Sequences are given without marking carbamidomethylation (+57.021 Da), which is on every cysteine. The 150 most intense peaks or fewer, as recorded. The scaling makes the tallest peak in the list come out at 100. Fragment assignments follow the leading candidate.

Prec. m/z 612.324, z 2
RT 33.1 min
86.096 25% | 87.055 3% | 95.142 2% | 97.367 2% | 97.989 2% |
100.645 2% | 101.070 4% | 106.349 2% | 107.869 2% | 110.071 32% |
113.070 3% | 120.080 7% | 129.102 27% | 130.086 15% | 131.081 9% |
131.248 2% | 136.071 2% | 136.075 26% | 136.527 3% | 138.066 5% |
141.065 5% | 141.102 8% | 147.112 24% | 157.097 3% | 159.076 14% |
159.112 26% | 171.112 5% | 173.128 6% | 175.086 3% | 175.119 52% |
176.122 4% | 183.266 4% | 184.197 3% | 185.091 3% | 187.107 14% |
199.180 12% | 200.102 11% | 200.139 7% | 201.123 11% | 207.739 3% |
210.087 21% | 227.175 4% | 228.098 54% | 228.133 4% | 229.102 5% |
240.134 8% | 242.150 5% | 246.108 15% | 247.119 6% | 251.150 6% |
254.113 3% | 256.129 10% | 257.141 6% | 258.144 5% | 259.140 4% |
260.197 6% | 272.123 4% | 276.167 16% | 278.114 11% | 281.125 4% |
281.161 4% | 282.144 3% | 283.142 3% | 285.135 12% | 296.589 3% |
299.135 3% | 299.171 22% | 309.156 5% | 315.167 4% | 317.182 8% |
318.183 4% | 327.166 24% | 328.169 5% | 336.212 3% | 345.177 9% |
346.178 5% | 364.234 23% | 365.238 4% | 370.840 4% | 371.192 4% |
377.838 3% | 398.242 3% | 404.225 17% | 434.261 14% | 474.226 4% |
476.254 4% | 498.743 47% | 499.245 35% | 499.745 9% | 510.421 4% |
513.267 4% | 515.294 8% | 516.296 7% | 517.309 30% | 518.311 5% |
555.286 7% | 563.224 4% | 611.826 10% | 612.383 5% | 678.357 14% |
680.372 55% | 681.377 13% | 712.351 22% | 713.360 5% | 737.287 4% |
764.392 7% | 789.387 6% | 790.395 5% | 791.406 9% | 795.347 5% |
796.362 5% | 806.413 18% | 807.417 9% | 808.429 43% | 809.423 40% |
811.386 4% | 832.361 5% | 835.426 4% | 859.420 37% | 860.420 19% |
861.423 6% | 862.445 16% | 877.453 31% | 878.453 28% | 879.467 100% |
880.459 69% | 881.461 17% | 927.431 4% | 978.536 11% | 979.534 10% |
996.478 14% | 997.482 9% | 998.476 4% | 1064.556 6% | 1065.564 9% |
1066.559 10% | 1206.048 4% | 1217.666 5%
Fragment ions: 175.12 is y1 +R, 276.17 is y2 +T, 404.23 is y3 +Q, 517.31 is y4 +L, 680.37 is y5 +Y, 808.43 is y6 +Q, 879.47 is y7 +A, 978.54 is y8 +V, 1065.56 is y9 +S, 159.08 is b2 +AS, 246.11 is b3 +S, 345.18 is b4 +V, 259.14 is y2-NH3, 791.41 is y6-NH3, 862.45 is y7-NH3, 141.07 is b2-H2O, 228.10 is b3-H2O, 327.17 is b4-H2O, 131.08 is a2, 317.18 is a4, 240.13 is internal SVA-H2O, 258.14 is internal SVA, 299.17 is internal VAQ, 86.10 is immonium L/I, 101.07 is immonium Q, 136.08 is immonium Y, 176.12 is y1 iso1, 229.10 is b3-H2O iso1, 318.18 is a4 iso1, 328.17 is b4-H2O iso1, 518.31 is y4 iso1, 681.38 is y5 iso1, 979.53 is y8 iso1, 1066.56 is y9 iso1
Best hit: ASSVAQYLQTR
Posterior probability: 99%
Theoretical neutral mass: 1222.6306 Da
Bonds covered: 9 of 10
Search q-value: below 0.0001
Further peaks fit a co-eluting peptide: LLHFYDSSIK, charge 2, m/z 611.83; its peaks: 147.11 is y1, 227.18 is b2, 260.20 is y2, 364.23 is b3, 434.26 is y4, 712.35 is y6, 789.39 is b6, 859.42 is y7, 996.48 is y8

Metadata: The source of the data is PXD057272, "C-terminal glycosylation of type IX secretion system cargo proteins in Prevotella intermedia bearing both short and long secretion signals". Sample origin: Prevotella intermedia ATCC 25611 = DSM 20706. Sample conditions: strain: ATCC 25611; medium: brain-heart infusion and tryptic soy broth with hemin, vitamin K and cysteine; time: 24 h growth. The protease here was trypsin. The instrument was Orbitrap Fusion Lumos.